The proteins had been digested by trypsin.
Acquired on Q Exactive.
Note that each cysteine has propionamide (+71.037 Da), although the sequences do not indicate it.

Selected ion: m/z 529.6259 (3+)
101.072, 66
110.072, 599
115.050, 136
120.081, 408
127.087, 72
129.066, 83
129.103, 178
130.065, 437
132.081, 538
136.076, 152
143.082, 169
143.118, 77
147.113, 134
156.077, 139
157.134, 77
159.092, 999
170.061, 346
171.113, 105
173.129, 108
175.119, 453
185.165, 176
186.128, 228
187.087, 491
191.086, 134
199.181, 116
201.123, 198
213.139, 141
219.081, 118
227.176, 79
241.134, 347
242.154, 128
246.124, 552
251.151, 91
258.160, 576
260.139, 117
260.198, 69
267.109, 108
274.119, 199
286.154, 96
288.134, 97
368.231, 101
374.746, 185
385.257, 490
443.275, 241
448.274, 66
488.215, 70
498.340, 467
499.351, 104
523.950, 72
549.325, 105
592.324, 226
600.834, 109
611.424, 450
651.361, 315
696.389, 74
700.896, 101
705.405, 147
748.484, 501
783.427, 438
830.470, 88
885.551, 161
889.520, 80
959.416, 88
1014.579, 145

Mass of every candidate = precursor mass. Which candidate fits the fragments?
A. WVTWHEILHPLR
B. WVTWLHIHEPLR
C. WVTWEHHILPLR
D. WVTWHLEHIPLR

The answer is C, WVTWEHHILPLR. For the b and y ions, the match counts are 9 for A, 7 for B, 13 for C and 8 for D.

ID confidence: 99%
Ion assignments: imm(H) at 110.072 | imm(W) at 159.092 | internal VT-CO at 173.129 | y1 at 175.119 | internal IL-CO at 199.181 | internal VT at 201.123 | internal IL at 227.176 | internal HI at 251.151 | a2 at 258.160 | internal TW-CO at 260.139 | internal EH at 267.109 | b2 at 286.154 | internal TW at 288.134 | y3-NH3 at 368.231 | y6++ at 374.746 | y3 at 385.257 | y7++ at 443.275 | y4 at 498.340 | parent-NH3+++ at 523.950 | y9-NH3++ at 592.324 | y9++ at 600.834 | y5 at 611.424 | y10++ at 651.361 | y11++ at 700.896 | y6 at 748.484 | y7 at 885.551 | y8 at 1014.579
Likely also present: SWSFTSTIK/2 at m/z 528.77, with y1 at 147.113 | y2 at 260.198 | b2 at 274.119 | y4 at 448.274 | y5 at 549.325 | y6 at 696.389 | y7 at 783.427